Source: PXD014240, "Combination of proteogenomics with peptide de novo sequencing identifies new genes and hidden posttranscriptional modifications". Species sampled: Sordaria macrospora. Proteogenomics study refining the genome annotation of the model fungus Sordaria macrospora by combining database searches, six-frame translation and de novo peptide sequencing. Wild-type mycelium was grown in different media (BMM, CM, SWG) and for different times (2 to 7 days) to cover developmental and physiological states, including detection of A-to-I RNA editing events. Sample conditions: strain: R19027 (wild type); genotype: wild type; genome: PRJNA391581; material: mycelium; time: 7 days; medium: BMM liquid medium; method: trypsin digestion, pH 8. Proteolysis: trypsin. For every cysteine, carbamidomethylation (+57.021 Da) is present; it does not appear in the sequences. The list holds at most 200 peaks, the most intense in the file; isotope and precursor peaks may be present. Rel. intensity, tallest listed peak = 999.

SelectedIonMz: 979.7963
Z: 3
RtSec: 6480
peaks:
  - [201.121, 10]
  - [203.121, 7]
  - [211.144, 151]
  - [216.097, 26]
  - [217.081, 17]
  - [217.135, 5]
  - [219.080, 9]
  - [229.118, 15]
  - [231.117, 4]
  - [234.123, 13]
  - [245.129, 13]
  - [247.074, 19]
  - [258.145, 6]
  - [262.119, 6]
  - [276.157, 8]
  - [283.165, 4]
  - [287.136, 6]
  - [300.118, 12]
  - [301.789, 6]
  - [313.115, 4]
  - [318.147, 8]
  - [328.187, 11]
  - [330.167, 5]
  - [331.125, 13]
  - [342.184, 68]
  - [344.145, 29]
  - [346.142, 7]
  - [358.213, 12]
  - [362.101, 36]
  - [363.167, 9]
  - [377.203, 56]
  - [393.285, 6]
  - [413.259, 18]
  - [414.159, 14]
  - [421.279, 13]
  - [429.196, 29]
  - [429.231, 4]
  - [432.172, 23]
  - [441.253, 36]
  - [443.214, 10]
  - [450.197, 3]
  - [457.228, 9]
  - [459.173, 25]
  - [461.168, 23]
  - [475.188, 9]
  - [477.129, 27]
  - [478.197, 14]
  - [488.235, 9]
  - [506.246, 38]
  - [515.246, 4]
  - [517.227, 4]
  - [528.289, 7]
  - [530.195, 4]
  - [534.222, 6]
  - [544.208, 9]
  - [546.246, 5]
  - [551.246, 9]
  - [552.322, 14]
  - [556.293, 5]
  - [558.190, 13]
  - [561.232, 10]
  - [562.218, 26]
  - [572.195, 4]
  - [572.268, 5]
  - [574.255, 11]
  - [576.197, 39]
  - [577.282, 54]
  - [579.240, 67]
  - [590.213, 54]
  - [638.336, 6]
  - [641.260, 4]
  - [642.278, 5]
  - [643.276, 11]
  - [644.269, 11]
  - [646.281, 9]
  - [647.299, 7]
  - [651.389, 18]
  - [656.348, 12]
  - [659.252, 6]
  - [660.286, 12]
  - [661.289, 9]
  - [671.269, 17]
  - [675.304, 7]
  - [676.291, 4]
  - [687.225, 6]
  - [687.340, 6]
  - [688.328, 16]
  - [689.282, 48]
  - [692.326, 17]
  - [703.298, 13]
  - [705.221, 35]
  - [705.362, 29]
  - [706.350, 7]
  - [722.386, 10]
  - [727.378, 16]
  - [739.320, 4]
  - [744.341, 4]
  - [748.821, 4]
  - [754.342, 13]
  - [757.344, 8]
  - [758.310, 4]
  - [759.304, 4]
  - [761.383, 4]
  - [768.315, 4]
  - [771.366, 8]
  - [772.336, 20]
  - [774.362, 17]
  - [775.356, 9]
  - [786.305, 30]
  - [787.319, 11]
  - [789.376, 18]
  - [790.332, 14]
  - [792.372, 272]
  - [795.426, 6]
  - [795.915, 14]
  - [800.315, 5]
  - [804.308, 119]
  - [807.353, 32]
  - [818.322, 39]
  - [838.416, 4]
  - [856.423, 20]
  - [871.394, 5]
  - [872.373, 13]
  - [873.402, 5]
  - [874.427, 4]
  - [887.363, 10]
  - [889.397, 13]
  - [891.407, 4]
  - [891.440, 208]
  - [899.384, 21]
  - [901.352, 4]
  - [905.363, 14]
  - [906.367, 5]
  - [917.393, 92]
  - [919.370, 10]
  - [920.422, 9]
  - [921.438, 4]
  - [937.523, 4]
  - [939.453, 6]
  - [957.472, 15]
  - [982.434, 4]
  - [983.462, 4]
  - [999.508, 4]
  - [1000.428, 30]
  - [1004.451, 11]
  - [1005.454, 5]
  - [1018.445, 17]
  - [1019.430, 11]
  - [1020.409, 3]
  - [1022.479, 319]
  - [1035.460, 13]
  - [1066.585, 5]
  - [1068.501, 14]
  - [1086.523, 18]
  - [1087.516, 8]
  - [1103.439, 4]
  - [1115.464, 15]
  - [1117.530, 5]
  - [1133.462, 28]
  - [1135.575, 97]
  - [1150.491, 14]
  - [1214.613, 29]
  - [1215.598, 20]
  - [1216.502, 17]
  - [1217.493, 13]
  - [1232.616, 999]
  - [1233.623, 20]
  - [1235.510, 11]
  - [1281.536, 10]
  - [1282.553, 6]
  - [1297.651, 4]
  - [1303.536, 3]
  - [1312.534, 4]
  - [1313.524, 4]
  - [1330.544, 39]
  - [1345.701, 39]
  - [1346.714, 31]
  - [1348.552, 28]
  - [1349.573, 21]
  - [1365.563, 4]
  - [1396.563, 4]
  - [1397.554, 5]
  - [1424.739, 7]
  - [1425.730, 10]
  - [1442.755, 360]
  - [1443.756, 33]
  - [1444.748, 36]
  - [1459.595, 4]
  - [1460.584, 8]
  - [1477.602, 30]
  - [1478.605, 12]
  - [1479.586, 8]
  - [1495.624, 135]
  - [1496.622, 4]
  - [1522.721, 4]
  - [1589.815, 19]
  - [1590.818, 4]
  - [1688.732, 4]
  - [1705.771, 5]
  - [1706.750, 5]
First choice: VDMDDLDITDTNFPLPLMVSQAETEK
P(correct): 99%
Molecular formula: C126H201N29O47S2 | Calculated mass: 2936.3671 Da | Mass error: -0.0 ppm | Share of listed intensity explained: 77% | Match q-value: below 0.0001 | Observed mass: 2936.367 Da | Order not shown by the fragments: V1-M3, T11-N12, S20-Q21, E25-K26
Annotation:
m/z 1232.616: y11
m/z 1442.755: y13
m/z 1022.479: y9
m/z 792.372: y7
m/z 891.440: y8
m/z 211.144: internal PL
m/z 1495.624: b13
m/z 804.308: b7
m/z 1135.575: y10
m/z 917.393: b8
m/z 342.184: internal PLM
m/z 377.203: y3
m/z 577.282: y5
m/z 689.282: b6
m/z 1330.544: b12-H2O
m/z 576.197: b5
m/z 1345.701: y12
m/z 506.246: y4
m/z 362.101: internal DMD
m/z 441.253: internal PLMV
m/z 1444.748: y13 M+2
m/z 1443.756: y13 M+1
m/z 1346.714: y12 M+1
m/z 1000.428: b9-H2O
m/z 1477.602: b13-H2O
m/z 344.145: internal DDL
m/z 1214.613: y11-H2O
m/z 1133.462: b10
m/z 1348.552: b12
m/z 477.129: internal DMDD
m/z 216.097: internal TN
m/z 459.173: internal DDLD
m/z 461.168: b4
m/z 432.172: internal TDTN
m/z 899.384: b8-H2O
m/z 1215.598: y11-NH3
m/z 1233.623: y11 M+1
m/z 1589.815: y14
m/z 247.074: internal DM
m/z 651.389: internal PLPLMV
m/z 671.269: b6-H2O
m/z 1018.445: b9
m/z 774.362: y7-H2O
m/z 217.081: internal TD
m/z 1216.502: b11-H2O
m/z 1115.464: b10-H2O
m/z 229.118: internal DL
m/z 552.322: internal PLPLM
m/z 889.397: a8
m/z 245.129: internal FP
m/z 558.190: b5-H2O
m/z 331.125: internal DTN
m/z 421.279: internal PLPL
m/z 234.123: internal NF-CO
m/z 656.348: internal PLMVSQ
m/z 358.213: internal FPL
m/z 1478.605: b13-H2O M+1
m/z 1425.730: y13-NH3
m/z 457.228: internal DLDI
m/z 219.080: internal DM-CO
m/z 363.167: internal TNF
m/z 475.188: internal MDDL
m/z 661.289: a6
m/z 488.235: y4-H2O
m/z 276.157: y2
m/z 318.147: a3
m/z 1424.739: y13-H2O
m/z 203.121: internal MV-CO
m/z 346.142: b3
m/z 258.145: y2-H2O
m/z 262.119: internal NF
m/z 287.136: internal SQA
m/z 217.135: internal FP-CO
m/z 1705.771: b15
m/z 330.167: internal DIT
m/z 313.115: internal DTN-H2O
m/z 1496.622: b13 M+1
m/z 1688.732: b15-NH3
m/z 1590.818: y14 M+1
m/z 231.117: internal MV